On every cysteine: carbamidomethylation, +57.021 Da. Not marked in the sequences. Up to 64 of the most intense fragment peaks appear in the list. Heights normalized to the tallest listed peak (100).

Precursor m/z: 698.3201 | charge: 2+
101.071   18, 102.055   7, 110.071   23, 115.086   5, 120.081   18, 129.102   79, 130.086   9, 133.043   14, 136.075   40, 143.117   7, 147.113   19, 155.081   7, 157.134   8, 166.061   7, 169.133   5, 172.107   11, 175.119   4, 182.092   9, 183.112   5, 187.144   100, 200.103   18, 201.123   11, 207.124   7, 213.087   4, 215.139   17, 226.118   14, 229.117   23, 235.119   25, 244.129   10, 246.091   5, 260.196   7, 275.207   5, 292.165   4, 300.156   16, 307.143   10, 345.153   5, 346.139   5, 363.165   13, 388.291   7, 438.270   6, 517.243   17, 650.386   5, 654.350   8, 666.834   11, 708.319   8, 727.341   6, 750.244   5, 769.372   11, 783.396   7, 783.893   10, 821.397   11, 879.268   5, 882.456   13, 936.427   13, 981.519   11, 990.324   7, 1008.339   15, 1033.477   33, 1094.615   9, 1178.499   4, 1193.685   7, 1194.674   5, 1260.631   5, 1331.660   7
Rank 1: QAYPN[Deamidated]LCQLCK
How sure: near certain
Mods: deamidation on N5
Elemental formula: C59H94N16O19S2
Monoisotopic mass: 1394.6323 Da
Matched intensity: 40%
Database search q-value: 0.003
Observed mass: 1394.626 Da
Fragment matches: 147.113 [y1], 307.143 [y2], 708.319 [y5], 821.397 [y6], 936.427 [y7], 1033.477 [y8], 517.243 [y8++], 200.103 [b2], 363.165 [b3], 129.102 [y1-H2O], 130.086 [y1-NH3], 182.092 [b2-H2O], 345.153 [b3-H2O], 346.139 [b3-NH3], 101.071 [a1], 172.107 [a2], 727.341 [int(PN[Deamidated]LCQL)], 133.043 [C(cam) immonium], 136.075 [Y immonium]

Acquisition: The protein sample was treated with trypsin for digestion. Spectra were acquired on Orbitrap Exploris 480.